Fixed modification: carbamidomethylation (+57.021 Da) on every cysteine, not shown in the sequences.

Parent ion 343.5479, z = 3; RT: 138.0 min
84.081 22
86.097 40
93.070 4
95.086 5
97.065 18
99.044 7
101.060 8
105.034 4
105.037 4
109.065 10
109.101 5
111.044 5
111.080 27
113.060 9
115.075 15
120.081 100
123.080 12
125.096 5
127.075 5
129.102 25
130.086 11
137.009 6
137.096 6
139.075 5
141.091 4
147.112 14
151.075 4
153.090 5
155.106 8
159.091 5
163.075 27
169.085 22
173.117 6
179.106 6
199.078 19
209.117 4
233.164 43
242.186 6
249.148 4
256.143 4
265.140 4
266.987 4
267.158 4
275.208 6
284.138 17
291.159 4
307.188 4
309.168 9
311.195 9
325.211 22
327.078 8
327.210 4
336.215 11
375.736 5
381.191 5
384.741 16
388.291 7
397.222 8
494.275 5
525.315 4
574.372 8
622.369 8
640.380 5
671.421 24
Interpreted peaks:
ion	m/z
immonium K-NH3	84.081
immonium L/I	86.097
immonium F	120.081
y1-H2O	129.102
y1-NH3	130.086
y1	147.112
immonium W	159.091
a2	233.164
y2	275.208
y5^2+	336.215
internal PPW	381.191
y6^2+	384.741
y3	388.291
internal PWL	397.222
internal LPPW	494.275
internal PWLK	525.315
y4	574.372
internal PPWLK	622.369
y5	671.421
Peptide: FLPPWLKK (0.75); or FIPPWLKK (0.25)
The I/L forms fit the peaks equally well.

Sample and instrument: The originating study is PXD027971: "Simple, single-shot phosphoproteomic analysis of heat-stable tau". The study covers Macaca mulatta and Rattus norvegicus. Sample details: material: dorsolateral prefrontal cortex; time: 19.5 years of age; age group: aged, low tau phosphorylation; extract: heat-stable fraction, total lysate (unenriched). Proteins were cut into peptides with trypsin. Instrument for these spectra: Q Exactive.